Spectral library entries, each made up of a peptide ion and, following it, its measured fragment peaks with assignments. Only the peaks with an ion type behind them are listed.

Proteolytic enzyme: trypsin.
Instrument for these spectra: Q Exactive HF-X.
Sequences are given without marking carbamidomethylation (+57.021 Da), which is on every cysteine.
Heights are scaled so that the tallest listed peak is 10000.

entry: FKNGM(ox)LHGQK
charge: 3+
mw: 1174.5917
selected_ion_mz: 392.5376
productMz: [110.072,120.081,129.102,130.087,147.113,172.071,186.087,235.130,257.161,258.145,275.172,276.172,319.107,323.147,332.193,343.516,371.206,418.722,450.722,469.252,482.771,514.769,582.336,722.399,786.394,836.438,900.435]
i: [947,7119,10000,1057,1110,188,191,323,185,265,206,480,334,242,1107,257,683,938,887,987,534,447,578,338,402,374,182]
annotation: ["imm H","imm F","y(1)-18","y(1)-17","y(1)","internal NG","internal GQ","y(4)^2+","y(2)-18","y(2)-17","y(2)","b(2)","internal NGM(ox)","internal HGQ","y(3)","y(9)^3+","p-64^3+","y(8)-64^2+","y(8)^2+","y(4)","y(9)-64^2+","y(9)^2+","y(5)","y(7)-64","y(7)","y(8)-64","y(8)"]
Assignment confidence: confident

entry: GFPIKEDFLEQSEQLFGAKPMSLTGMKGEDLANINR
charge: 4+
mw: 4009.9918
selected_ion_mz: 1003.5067
productMz: [120.081,175.119,177.102,183.147,205.097,211.144,302.148,339.239,345.141,516.291,565.301,583.308,587.320,659.332,672.372,700.408,750.717,815.437,923.961,934.467,988.006,1001.500,1023.527,1047.552,1052.038,1125.573,1129.596,1156.899,1176.595,1182.113,1199.599,1237.629,1246.144,1317.655,1354.181,1418.708,1846.917]
i: [5199,1915,4500,5536,1552,3101,4728,2829,1565,1201,2232,1120,2006,1262,1176,4366,1654,2052,10000,1334,2029,9033,1361,1343,6556,7539,2273,1644,1404,2634,1873,1805,1248,1663,1206,1737,1580]
annotation: ["imm F","y(1)","a(2)","internal PI-28","b(2)","internal PI","b(3)","internal PIK","internal EQS","y(4)","y(10)^2+","internal PIKED","y(5)","y(12)^2+","b(6)","y(6)","y(21)^3+","y(7)","y(17)^2+","b(8)","y(18)^2+","y(9)","y(19)^2+","b(9)","y(20)^2+","y(21)^2+","y(10)","y(31)^3+","b(10)","y(22)^2+","y(32)^3+","y(23)-17^2+","y(23)^2+","y(12)","y(25)^2+","y(13)","y(17)"]
Assignment confidence: confident

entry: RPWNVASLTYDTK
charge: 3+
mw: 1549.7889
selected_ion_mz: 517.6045
productMz: [129.102,130.086,136.076,147.113,237.135,248.160,254.161,363.187,526.249,554.283,625.355,627.300,653.351,724.389,793.409]
i: [10000,490,1702,1127,563,1054,413,486,768,2984,734,956,1557,368,363]
annotation: ["y(1)-18","y(1)-17","imm Y","y(1)","b(2)-17","y(2)","b(2)","y(3)","y(4)","b(4)","a(5)","y(5)","b(5)","b(6)","b(7)-18"]
Assignment confidence: confident